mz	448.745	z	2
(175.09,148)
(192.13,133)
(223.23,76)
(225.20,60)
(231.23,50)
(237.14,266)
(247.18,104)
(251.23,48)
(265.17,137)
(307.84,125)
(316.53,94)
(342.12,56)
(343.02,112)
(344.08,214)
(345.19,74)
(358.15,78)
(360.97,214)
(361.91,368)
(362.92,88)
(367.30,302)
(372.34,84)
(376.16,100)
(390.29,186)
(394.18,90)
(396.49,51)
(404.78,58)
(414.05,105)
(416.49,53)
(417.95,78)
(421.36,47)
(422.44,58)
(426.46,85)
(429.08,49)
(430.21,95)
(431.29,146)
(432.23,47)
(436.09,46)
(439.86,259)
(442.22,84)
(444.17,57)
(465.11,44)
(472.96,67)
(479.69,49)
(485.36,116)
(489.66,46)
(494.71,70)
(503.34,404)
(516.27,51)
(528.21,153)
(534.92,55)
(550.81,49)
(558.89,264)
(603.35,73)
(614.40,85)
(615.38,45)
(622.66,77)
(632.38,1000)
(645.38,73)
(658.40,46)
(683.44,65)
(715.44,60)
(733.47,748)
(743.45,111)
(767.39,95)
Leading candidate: YTEISKR
Est. probability: 0.98
Modifications: none
Formula: C39H65N11O13
Protein's organism: Pogona vitticeps
Neutral mass: 895.475 Da
Fragment ions: {"632.38": "y5", "733.47": "y6", "503.34": "y4", "361.91": "b6++", "367.30": "y6++", "237.14": "a2", "439.86": "p-H2O++", "390.29": "y3", "175.09": "y1", "265.17": "b2", "485.36": "y4-H2O", "247.18": "b2-H2O", "376.16": "b3-H2O", "394.18": "b3", "614.40": "y5-H2O", "715.44": "y6-H2O"}

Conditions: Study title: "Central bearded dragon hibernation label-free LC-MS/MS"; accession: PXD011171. Material from Pogona vitticeps was analysed. Digest: trypsin. Recorded on Orbitrap Fusion Lumos. Fragments were measured at unit resolution, so match them within 0.5 m/z.